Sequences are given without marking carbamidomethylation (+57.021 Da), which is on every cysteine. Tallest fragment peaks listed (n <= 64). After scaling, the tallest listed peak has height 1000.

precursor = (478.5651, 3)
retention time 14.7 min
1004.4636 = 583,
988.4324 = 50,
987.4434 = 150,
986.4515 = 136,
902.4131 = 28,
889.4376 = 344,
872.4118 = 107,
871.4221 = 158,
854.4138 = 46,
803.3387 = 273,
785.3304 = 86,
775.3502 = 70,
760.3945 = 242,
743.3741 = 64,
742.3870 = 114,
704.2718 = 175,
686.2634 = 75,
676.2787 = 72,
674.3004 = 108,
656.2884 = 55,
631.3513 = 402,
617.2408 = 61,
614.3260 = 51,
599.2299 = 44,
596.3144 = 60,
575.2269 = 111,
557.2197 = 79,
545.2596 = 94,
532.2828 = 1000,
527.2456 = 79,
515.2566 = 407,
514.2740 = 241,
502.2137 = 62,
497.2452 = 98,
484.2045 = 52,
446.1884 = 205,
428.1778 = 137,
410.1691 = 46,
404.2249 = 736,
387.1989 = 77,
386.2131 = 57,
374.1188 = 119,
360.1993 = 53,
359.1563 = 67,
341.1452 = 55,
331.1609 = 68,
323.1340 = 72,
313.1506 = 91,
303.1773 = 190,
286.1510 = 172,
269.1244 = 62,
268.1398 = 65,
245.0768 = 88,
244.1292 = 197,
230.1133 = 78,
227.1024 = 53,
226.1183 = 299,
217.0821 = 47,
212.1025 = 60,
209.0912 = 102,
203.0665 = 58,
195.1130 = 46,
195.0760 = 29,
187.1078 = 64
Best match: VSDKDEEVQTQR
Confidence: 99%
Chemical formula: C57H96N18O25; Share of listed intensity explained: 79%; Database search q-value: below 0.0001; Taxon: Leishmania mexicana; Precursor neutral mass: 1432.673 Da
Peak annotations:
- 303.1773: y2 +QR
- 404.2249: y3 +T
- 532.2828: y4 +Q
- 631.3513: y5 +V
- 760.3945: y6 +E
- 889.4376: y7 +E
- 1004.4636: y8 +D
- 187.1078: b2 +VS
- 545.2596: b5 +DKD
- 674.3004: b6 +E
- 803.3387: b7 +E
- 902.4131: b8 +V
- 286.1510: y2-NH3
- 386.2131: y3-H2O
- 387.1989: y3-NH3
- 514.2740: y4-H2O
- 515.2566: y4-NH3
- 614.3260: y5-NH3
- 742.3870: y6-H2O
- 743.3741: y6-NH3
- 871.4221: y7-H2O
- 872.4118: y7-NH3
- 986.4515: y8-H2O
- 987.4434: y8-NH3
- 527.2456: b5-H2O
- 656.2884: b6-H2O
- 785.3304: b7-H2O
- 775.3502: a7
- 203.0665: internal SD
- 212.1025: internal QT-H2O
- 217.0821: internal DE-CO
- 230.1133: internal QT
- 244.1292: internal DK
- 245.0768: internal DE
- 313.1506: internal SDK-H2O
- 331.1609: internal SDK
- 359.1563: internal DKD
- 374.1188: internal DEE
- 446.1884: internal SDKD
- 502.2137: internal KDEE

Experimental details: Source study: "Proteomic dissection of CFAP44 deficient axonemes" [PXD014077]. The analysed material came from Leishmania mexicana MHOM/GT/2001/U1103. Experimental condition: strain: MHOM/GT/2001/U1103 Cas9 T7; material: flagellar skeletons (axonemes) of promastigotes; genotype: parental (Cas9 T7); extract: detergent- and salt-insoluble flagellar skeleton fraction. The peptides come from proteins digested with trypsin. Run on Q Exactive, fragmented with HCD.